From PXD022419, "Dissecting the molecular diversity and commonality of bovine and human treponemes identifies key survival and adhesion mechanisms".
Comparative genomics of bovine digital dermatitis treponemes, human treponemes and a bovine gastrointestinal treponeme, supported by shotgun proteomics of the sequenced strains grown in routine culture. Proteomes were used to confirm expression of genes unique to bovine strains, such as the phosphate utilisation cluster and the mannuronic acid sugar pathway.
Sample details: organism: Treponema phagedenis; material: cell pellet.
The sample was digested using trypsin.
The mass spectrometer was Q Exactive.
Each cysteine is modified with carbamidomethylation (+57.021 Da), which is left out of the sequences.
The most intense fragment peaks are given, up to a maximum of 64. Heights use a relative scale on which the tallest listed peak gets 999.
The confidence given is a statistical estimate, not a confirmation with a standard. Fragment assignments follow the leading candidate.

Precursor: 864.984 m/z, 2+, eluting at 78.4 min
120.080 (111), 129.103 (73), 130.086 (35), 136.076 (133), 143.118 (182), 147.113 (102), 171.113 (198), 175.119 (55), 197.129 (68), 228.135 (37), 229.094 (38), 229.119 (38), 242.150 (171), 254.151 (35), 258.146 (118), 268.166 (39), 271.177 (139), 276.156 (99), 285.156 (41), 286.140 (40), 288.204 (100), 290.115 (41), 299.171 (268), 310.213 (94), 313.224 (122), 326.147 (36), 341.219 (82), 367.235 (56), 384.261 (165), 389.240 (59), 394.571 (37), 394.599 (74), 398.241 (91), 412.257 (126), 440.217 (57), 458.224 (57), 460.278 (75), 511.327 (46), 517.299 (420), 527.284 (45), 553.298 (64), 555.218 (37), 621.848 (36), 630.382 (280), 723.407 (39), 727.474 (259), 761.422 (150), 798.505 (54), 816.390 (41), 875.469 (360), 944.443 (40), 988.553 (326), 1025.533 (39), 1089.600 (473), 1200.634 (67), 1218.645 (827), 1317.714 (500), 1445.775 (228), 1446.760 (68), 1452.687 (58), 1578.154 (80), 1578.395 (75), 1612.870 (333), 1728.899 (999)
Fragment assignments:
147.113,y1
276.156,y2
389.240,y3
460.278,y4
517.299,y5
630.382,y6
761.422,y7
875.469,y8
988.553,y9
1089.600,y10
1218.645,y11
1317.714,y12
1445.775,y14
171.113,b2
341.219,b4
412.257,b5
511.327,b6
129.103,y1-H2O
130.086,y1-NH3
258.146,y2-H2O
1200.634,y11-H2O
723.407,b8-H2O
143.118,a2
313.224,a4
384.261,a5
228.135,internal LN
229.119,internal VE
242.150,internal IGA
458.224,internal ETLN
Peptide: GIIGAVETLNMLGALEK
Certainty: 99%
Modifications: none
Theoretical neutral mass: 1727.9492 Da
Intensity explained: 59%
Cleavages seen: 15 of 16
Precursor neutral mass: 1727.953 Da
Order not fixed by the main ion series: G1-I2